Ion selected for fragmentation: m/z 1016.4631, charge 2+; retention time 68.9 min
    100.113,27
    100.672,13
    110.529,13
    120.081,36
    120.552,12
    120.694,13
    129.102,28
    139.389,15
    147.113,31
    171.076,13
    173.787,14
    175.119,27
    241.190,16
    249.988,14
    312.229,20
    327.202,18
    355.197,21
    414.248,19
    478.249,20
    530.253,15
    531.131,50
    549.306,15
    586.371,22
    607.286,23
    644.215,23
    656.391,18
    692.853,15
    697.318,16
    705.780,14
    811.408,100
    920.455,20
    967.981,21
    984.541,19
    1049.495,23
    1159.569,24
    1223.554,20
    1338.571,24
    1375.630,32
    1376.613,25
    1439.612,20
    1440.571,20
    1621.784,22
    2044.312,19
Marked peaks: 175.12 y1 +R, 478.25 y4 +GM(+15.99)V, 607.29 y5 +E, 920.46 y8 +EAL, 1049.50 y9 +E, 1223.55 y11 +SS, 1338.57 y12 +D, 1439.61 y13 +T, 414.25 y4-CH4SO, 1375.63 y13-CH4SO, 171.08 b2-H2O, 120.08 imm(F)
Top candidate: TSFGSLTDSSEEALEGM(+15.99)VR, 90%
Modifications: oxidation on M17
Calculated monoisotopic mass: 2030.9103 Da
Cleavages seen: 8 of 18
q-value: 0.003
Protein's organism: Homo sapiens
Neutral mass: 2030.912 Da

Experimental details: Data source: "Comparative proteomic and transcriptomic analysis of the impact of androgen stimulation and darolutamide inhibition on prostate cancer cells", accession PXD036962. The sample was prepared from Homo sapiens. Sample details: strain: VCaP; material: prostate cancer cell line. Protease: trypsin. Instrument: Q Exactive Plus, HCD.